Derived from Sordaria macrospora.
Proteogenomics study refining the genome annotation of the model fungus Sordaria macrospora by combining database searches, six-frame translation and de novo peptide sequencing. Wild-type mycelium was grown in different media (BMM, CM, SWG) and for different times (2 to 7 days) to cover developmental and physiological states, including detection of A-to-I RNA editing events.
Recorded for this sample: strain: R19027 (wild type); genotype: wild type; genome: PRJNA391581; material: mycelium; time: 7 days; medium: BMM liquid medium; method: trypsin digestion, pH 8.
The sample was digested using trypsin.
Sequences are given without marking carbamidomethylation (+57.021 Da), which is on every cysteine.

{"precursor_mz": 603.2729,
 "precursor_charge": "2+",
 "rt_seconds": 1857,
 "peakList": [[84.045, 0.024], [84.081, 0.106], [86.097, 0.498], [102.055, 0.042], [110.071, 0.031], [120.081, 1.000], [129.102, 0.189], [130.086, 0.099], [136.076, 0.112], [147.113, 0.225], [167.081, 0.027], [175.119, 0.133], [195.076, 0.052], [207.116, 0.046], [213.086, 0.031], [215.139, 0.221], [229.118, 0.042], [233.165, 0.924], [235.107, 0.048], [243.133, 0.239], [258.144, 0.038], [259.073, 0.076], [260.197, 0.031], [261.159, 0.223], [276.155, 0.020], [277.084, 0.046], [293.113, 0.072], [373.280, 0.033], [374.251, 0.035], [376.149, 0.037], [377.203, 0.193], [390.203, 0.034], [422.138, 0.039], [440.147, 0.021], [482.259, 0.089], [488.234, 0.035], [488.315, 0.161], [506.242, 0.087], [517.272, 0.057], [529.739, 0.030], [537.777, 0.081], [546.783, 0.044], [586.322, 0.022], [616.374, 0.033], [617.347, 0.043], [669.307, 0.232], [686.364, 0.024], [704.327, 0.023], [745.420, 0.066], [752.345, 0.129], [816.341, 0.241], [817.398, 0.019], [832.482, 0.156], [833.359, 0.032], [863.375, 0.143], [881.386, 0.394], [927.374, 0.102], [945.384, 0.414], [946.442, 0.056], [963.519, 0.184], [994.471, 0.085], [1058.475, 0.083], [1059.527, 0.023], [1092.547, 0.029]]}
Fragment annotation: {"y1 +K": 147.113, "y2 +E": 276.155, "y3 +T": 377.203, "y4 +E": 506.242, "y5 +Y": 669.307, "y6 +M[+15.9949]": 816.341, "y7 +E": 945.384, "y8 +L": 1058.475, "y8++": 529.739, "b2 +FL": 261.159, "b3 +E": 390.203, "y1-H2O": 129.102, "y1-NH3": 130.086, "y2-H2O": 258.144, "y4-H2O": 488.234, "y6-CH4SO": 752.345, "y7-CH4SO": 881.386, "y7-H2O": 927.374, "y8-CH4SO": 994.471, "a2": 233.165, "EM[+15.9949]-H2O internal": 259.073, "EM[+15.9949] internal": 277.084, "YE internal": 293.113, "EM[+15.9949]Y-H2O internal": 422.138, "EM[+15.9949]Y internal": 440.147, "imm E-H2O": 84.045, "imm K-NH3": 84.081, "imm L/I": 86.097, "imm E": 102.055, "imm F": 120.081, "imm Y": 136.076}
Best hit: FLEM[+15.9949]YETEK
Conf.: high, 99%
Modifications: oxidation on M4; Molecular formula: C54H80N10O19S; Calculated monoisotopic mass: 1204.5322 Da; Error: -0.8 ppm; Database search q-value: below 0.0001; Protein match: HECT-type E3 ubiquitin transferase (SMACR_00686, A0A8S8ZV61); Organism: Sordaria macrospora; Stretches of unproven order: none
Another precursor seems to contribute: LEMSKEDLLK [z=2] - b2 243.133, y2 260.197, y3 373.280, y5 617.347, y7 832.482, y8 963.519